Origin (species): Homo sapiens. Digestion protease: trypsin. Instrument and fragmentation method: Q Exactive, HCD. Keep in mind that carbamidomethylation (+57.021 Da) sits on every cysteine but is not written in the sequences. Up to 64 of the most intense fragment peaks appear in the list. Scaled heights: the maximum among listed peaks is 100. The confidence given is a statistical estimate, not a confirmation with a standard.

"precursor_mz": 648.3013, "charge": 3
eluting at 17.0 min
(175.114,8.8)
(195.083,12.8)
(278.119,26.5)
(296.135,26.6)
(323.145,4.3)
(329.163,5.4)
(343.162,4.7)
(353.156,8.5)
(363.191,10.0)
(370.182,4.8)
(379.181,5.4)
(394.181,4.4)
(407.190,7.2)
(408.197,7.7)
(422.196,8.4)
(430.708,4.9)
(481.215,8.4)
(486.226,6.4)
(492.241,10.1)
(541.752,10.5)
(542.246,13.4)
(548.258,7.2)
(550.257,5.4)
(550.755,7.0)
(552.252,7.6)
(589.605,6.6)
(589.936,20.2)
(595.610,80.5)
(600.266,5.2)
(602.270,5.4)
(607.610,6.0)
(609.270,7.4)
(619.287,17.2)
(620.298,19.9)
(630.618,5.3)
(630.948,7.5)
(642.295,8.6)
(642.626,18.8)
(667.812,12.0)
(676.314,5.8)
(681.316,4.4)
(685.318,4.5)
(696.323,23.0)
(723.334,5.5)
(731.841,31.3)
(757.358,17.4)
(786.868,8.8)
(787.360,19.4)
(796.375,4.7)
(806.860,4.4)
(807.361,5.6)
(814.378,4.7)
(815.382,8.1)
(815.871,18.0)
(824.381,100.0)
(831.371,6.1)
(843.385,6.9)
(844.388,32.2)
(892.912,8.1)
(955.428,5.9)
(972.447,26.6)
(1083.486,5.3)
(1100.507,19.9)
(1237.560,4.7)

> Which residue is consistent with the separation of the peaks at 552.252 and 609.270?
Gap 57.018: glycine (G), residue mass 57.021.

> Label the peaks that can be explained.
492.241  y4
620.298  y5 +Q
757.358  y6 +H
379.181  y6++
844.388  y7 +S
972.447  y8 +Q
1100.507  y9 +Q
550.755  y9++
1237.560  y10 +H
619.287  y10++
667.812  y11++ +P
696.323  y12++ +G
731.841  y13++ +A
824.381  y15++ +GQ
892.912  y16++ +H
595.610  y16+++
296.135  b3 +SAH
353.156  b4 +G
481.215  b5 +Q
552.252  b6 +A
609.270  b7 +G
843.385  b9 +PH
422.196  b9++
486.226  b10++ +Q
550.257  b11++ +Q
955.428  y8-NH3
1083.486  y9-NH3
542.246  y9-NH3++
723.334  y13-NH3++
786.868  y14-H2O++
787.360  y14-NH3++
815.382  y15-H2O++
815.871  y15-NH3++
642.295  parent-H2O+++
642.626  parent-NH3+++
323.145  int(HGQ)
394.181  int(HQQ)

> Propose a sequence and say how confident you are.
SAHGQAGPHQQSHQESTR
Match probability: 99%
Could also be: none close